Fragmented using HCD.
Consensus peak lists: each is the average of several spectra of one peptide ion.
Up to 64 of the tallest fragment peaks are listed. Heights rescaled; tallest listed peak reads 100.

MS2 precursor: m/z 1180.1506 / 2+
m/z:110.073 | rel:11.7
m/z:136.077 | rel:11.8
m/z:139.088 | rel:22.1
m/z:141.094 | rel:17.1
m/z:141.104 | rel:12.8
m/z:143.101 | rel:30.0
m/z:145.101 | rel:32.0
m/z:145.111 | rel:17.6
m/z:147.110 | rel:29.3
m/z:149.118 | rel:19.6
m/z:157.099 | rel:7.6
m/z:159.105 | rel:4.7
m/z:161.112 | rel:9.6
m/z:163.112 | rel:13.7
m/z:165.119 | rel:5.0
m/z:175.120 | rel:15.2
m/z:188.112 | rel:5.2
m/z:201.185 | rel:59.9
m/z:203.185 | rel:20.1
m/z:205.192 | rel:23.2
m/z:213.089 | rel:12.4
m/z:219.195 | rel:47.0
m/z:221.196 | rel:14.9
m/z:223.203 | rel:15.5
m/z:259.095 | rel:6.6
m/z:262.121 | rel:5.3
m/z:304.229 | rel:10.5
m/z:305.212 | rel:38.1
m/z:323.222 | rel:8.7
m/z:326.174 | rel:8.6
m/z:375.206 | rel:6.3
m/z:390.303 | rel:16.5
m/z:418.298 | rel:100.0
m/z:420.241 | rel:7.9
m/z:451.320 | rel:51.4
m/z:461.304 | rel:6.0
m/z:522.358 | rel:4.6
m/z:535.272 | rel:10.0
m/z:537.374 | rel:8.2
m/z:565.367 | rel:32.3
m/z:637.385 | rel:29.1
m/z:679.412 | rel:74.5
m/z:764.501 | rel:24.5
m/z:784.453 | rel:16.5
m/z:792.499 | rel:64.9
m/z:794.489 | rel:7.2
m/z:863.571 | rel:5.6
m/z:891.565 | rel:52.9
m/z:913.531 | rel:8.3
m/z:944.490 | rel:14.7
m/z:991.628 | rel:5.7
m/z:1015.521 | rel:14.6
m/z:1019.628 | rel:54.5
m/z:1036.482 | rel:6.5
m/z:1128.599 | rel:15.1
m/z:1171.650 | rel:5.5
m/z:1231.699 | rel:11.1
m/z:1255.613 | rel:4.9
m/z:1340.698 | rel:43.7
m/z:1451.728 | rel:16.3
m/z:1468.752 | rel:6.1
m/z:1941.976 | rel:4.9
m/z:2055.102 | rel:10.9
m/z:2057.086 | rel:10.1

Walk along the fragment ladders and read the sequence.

Neutral precursor mass: 2358.287 Da, from m/z 1180.1506 at charge 2+.

y-ion ladder, read starting at the C-terminus, from H2O plus a proton (19.018):
y1 451.320: +432.302 = K(+304.21)
y? 637.385: +186.065 = possibly W, or A + D, or E + G
y? 784.453: +147.068 = F
y? 944.490: +160.037 = possibly C + G
y? 1015.521: +71.031 = A
y? 1128.599: +113.078 = L/I
y? 1340.698: +212.099 = possibly D + P
y? 1468.752: +128.054 = Q
Subtracting the last y ion from MH+: 890.54 = a gap of unknown composition

b ions: N-terminus first, starting mass one proton (1.007):
b1 418.298: +417.291 = L/I with the terminal +304.21
b2 565.367: +147.069 = F
b3 679.412: +114.045 = N
b4 792.499: +113.087 = L/I
b5 891.565: +99.066 = V
b6 1019.628: +128.063 = Q
b8 1231.699: +212.071 = possibly D + P

That gives [iTRAQ8plex]-LFNLVQ(212.071 Da)LA(160.037 Da)F(186.065 Da)K[iTRAQ8plex]; these steps do not settle the rest. I and L are not distinguished.

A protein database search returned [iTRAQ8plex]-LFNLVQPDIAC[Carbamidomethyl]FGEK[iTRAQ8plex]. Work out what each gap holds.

PD accounts for the 212.071 gap (calc. 212.080).
C[Carbamidomethyl] accounts for the 160.037 gap (calc. 160.031).
GE accounts for the 186.065 gap (calc. 186.064).
Total: 2358.287 Da calculated, 2358.287 Da from the precursor.

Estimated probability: 99%
Marked peaks:
- y1, 451.320
- y3, 637.385
- y4, 784.453
- y5, 944.490
- y6, 1015.521
- y7, 1128.599
- y9, 1340.698
- y10, 1468.752
- b1, 418.298
- b2, 565.367
- b3, 679.412
- b4, 792.499
- b5, 891.565
- b6, 1019.628
- b8, 1231.699
- y10-NH3, 1451.728
- a1, 390.303
- a2, 537.374
- a4, 764.501
- a5, 863.571
- a6, 991.628
- precursor-NH3++, 1171.650
- int(PD), 213.089
- int(FN), 262.121
- int(PDI), 326.174
- int(FNL), 375.206
- tag ion, 305.212